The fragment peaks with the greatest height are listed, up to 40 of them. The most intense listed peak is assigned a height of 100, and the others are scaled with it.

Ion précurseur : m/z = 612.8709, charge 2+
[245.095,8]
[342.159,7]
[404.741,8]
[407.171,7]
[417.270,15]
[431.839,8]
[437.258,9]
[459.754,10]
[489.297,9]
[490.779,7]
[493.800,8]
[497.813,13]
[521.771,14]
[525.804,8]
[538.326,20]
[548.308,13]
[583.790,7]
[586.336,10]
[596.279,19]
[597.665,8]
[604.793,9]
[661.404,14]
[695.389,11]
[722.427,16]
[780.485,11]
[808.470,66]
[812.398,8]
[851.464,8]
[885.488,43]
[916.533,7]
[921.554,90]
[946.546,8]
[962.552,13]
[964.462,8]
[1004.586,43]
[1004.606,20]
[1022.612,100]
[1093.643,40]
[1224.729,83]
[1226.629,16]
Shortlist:
- IPVHK(+86.04)FITAL | high
Modified residues: hydroxyisobutyrylation on K5; Chemical formula: C60H97N13O14; Calculated monoisotopic mass: 1223.7278 Da; Error: -0.4 ppm; Share of listed intensity explained: 60%; Bond coverage: 5 of 9; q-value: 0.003; Source protein: Glutaminase kidney isoform, mitochondrial (Gls, D3Z7P3); Position in protein: 159-168; Taxon: Mus musculus; Peptide ends: one end was not made by the enzyme
Fragment annotation: 404.741 is b6++, 417.270 is y4, 538.326 is b9-H2O++, 661.404 is b5, 695.389 is internal PVHK(+86.04)F, 808.470 is b6, 921.554 is b7, 1004.586 is b8-H2O, 1022.612 is b8, 1093.643 is b9, 1224.729 is precursor

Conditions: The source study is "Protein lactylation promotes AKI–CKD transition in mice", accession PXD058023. The biological material was derived from Mus musculus. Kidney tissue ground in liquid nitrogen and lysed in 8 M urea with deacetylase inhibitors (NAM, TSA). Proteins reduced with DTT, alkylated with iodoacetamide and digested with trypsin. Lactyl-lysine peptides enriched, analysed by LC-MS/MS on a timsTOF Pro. enzyme=trypsin. Data were collected on timsTOF Pro. These are deconvoluted peaks, so an ion of higher charge, the precursor included, can appear at its 1+ m/z.